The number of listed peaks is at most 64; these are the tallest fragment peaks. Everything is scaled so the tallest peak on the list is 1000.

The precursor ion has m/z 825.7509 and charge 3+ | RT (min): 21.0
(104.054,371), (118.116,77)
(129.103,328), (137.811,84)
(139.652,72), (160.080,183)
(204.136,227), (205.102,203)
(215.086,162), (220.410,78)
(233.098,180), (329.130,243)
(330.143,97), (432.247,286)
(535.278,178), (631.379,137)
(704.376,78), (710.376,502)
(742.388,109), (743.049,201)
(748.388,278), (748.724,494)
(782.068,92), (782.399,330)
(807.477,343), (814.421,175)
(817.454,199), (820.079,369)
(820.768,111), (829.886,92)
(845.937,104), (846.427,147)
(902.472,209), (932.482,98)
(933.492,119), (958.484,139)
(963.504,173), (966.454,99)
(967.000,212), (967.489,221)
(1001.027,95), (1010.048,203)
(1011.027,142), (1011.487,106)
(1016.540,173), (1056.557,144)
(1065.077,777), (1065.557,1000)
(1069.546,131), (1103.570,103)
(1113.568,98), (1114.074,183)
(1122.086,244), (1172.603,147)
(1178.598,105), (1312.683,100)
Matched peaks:
204.14,y2 +GK
432.25,y4 +VE
631.38,y6 +AK
817.45,y7 +W
932.48,y8 +D
1069.55,y9 +H
535.28,y9++
1312.68,y11 +KD
845.94,y14++ +KYS
902.47,y15++ +L
967.00,y16++ +E
1016.54,y17++ +V
1065.08,y18++ +P
710.38,y18+++
1122.09,y19++ +N
748.39,y19+++
1172.60,y20++ +T
782.07,y20+++
233.10,b2 +MT
829.89,b14++
129.10,y1-H2O
958.48,y16-NH3++
1056.56,y18-NH3++
1113.57,y19-NH3++
215.09,b2-H2O
329.13,b3-H2O
205.10,a2
820.08,parent-NH3+++
104.05,imm. M
748.72,y19+++ 13C
1114.07,y19-NH3++ 13C
Best match: MTNPVELKYSKDHDWAKVEGK, 99%
Molecular formula: C110H171N29O34S
Theoretical neutral mass: 2474.2264 Da
Precursor mass error: +1.8 ppm
Matched intensity: 61%
Backbone bonds with an ion: 14 of 20
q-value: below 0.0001
From protein: Glycine cleavage system H protein (gcvH, A0A8S0VYB5)
Protein positions: 1-21

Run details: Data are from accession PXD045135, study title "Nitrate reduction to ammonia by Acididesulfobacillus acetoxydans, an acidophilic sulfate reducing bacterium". The sample comes from Acididesulfobacillus acetoxydans. Recorded for this sample: strain: DSM 29876; material: cells; medium: anoxic basal medium with glycerol and yeast extract; time: mid-exponential phase; treatment: nitrate as electron acceptor (20 mM nitrate). The protease here was trypsin. Acquisition details: instrument Orbitrap Exploris 480, fragmentation HCD.